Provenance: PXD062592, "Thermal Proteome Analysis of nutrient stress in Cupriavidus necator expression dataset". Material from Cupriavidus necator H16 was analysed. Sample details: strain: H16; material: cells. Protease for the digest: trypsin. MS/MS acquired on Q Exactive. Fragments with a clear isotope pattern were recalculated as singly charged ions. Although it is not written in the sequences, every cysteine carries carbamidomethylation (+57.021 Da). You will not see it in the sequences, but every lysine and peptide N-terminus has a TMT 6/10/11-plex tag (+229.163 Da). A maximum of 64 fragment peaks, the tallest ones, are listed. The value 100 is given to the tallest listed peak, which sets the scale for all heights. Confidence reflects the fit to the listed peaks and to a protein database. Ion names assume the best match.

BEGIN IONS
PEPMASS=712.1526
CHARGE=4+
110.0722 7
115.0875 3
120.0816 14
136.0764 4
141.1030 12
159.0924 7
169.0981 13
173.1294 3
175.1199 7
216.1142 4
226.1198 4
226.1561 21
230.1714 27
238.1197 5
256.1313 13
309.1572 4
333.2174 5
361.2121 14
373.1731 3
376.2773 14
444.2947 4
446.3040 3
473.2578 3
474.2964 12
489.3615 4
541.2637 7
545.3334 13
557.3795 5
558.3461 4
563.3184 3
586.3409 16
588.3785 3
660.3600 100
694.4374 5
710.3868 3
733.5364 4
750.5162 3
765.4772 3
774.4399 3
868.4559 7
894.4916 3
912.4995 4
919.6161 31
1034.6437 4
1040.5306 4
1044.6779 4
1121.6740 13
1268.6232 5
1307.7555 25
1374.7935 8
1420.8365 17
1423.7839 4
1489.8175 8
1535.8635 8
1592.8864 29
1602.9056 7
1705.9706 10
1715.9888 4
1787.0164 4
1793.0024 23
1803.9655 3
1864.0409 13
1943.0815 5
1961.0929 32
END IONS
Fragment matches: 120.08 = imm F; 175.12 = y1; 230.17 = intact tag; 473.26 = b3; 558.35 = a4; 586.34 = b4; 894.49 = b7-H2O; 912.50 = b7; 1044.68 = y7; 1374.79 = y10; 1489.82 = y11; 1602.91 = y12; 1715.99 = y13; 1787.02 = y14
Likeliest peptide: DAGLPQTFAILDSQDQLSALKR
P(correct): 0.90
Modifications: only the fixed ones | Formula: C120[13C]8H211N31[15N]2O39 | Calculated mass: 2844.5751 Da | Precursor mass error: +2.2 ppm | Bonds covered: 10 of 21 | Taxon: Cupriavidus necator | Observed mass: 2844.581 Da